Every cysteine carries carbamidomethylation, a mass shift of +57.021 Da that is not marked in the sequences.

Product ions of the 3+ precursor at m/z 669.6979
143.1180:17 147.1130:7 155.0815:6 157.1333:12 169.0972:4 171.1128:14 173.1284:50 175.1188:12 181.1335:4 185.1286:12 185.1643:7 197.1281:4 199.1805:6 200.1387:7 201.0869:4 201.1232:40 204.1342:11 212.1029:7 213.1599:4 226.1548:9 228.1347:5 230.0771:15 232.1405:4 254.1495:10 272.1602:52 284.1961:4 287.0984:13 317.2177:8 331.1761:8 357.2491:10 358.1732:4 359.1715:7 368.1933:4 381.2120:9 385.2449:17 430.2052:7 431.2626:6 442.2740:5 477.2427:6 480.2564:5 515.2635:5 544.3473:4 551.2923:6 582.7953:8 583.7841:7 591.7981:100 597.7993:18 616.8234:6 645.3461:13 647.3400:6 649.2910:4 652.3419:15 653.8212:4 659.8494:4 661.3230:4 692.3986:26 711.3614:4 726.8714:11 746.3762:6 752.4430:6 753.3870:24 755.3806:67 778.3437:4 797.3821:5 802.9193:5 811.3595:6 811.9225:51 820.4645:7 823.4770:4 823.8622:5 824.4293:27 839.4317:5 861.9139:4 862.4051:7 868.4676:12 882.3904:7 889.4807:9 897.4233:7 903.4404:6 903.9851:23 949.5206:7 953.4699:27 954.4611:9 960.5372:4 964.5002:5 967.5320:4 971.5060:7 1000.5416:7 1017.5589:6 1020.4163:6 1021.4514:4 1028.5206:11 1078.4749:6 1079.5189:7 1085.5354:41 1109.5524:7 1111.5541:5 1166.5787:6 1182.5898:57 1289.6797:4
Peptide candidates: not identified
Measured neutral mass: 2006.072 Da

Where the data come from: Peptides were produced with trypsin as the protease. Spectra were recorded on Q Exactive using HCD fragmentation.